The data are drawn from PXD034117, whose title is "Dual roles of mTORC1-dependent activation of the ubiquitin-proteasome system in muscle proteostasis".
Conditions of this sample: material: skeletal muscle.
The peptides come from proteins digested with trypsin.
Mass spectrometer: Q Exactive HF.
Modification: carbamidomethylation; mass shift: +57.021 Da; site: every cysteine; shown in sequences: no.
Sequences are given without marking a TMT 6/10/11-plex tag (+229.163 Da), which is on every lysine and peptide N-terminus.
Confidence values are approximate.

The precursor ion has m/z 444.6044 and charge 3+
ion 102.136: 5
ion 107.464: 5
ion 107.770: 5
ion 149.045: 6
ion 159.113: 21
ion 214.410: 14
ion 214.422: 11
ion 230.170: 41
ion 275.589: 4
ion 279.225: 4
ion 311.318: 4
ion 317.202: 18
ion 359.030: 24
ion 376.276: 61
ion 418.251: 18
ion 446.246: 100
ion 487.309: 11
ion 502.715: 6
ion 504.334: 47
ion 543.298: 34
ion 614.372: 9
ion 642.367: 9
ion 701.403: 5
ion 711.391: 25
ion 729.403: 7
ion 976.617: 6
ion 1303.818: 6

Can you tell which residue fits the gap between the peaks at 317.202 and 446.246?
The match is glutamate (E): gap 129.044, residue mass 129.043.

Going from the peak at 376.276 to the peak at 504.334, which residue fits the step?
Here the gap is 128.058, a match for glutamine (Q) with its residue mass of 128.059.

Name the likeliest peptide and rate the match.
SEPVSVQK
Match probability: 0.99
Not ruled out: n/a

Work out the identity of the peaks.
intact tag = 230.170 | b1 = 317.202 | y1 = 376.276 | a2 = 418.251 | b2 = 446.246 | y2-NH3 = 487.309 | y2 = 504.334 | b3 = 543.298 | a4 = 614.372 | b4 = 642.367 | a5 = 701.403 | b5-H2O = 711.391 | b5 = 729.403

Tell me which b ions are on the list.
b1, b2, b3, b4 and b5.